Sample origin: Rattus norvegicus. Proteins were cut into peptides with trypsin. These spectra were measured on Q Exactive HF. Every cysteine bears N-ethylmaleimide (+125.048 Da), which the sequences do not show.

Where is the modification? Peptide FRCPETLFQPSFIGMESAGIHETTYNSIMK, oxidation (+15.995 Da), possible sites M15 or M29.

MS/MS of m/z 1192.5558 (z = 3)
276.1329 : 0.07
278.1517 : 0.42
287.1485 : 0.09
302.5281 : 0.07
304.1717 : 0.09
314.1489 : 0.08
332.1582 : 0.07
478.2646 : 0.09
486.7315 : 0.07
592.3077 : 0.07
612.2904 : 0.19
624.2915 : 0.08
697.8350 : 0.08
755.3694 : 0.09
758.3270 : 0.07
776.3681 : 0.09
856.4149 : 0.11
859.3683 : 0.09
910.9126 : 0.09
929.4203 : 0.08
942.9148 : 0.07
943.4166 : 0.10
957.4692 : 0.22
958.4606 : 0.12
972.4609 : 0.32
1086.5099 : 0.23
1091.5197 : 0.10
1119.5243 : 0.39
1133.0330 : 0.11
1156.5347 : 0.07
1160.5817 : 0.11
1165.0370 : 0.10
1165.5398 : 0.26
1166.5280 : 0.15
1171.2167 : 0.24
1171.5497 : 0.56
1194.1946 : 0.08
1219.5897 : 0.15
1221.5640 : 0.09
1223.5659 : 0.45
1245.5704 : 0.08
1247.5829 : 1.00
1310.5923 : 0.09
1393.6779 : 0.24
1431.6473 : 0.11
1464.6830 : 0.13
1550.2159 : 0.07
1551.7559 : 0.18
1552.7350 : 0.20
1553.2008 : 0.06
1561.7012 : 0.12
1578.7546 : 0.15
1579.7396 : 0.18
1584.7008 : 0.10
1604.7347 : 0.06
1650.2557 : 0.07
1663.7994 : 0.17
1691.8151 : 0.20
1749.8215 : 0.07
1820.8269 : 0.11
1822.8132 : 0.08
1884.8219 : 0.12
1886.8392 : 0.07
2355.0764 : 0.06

Site = M15; peptide = FRCPETLFQPSFIGM[+15.9949]ESAGIHETTYNSIMK. Modification at M15 explains y2 at 278.1517, y10 at 1223.5659 and y12 at 1393.6779; modification at M29 does not.

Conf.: 0.99
Labelled peaks:
ion	m/z
internal-FQ	276.13
y2	278.15
b2-NH3	287.15
b2	304.17
internal-PSF-H2O	314.15
internal-PSF	332.16
y4	478.26
b7 2+	486.73
y5	592.31
y10 2+	612.29
b9 2+	624.29
y6	755.37
b5	758.33
y14 2+	776.37
y7	856.41
b6	859.37
y17 2+	942.91
y17 2+ iso1	943.42
y8	957.47
b7	972.46
y9	1086.51
b8	1119.52
y21-CH4SO 2+	1133.03
y21-NH3 2+	1156.53
y21 2+	1165.04
y21 2+ iso1	1165.54
parent-CH4SO 3+	1171.22
parent-CH4SO 3+ iso1	1171.55
a9	1219.59
y10	1223.57
b21 2+	1245.57
b9	1247.58
y12	1393.68
b11	1431.65
y13	1464.68
y14	1551.76
b12-NH3	1561.70
b12	1578.75
b27-NH3 2+	1584.70
b13	1691.82
y17-CH4SO	1820.83
y17	1884.82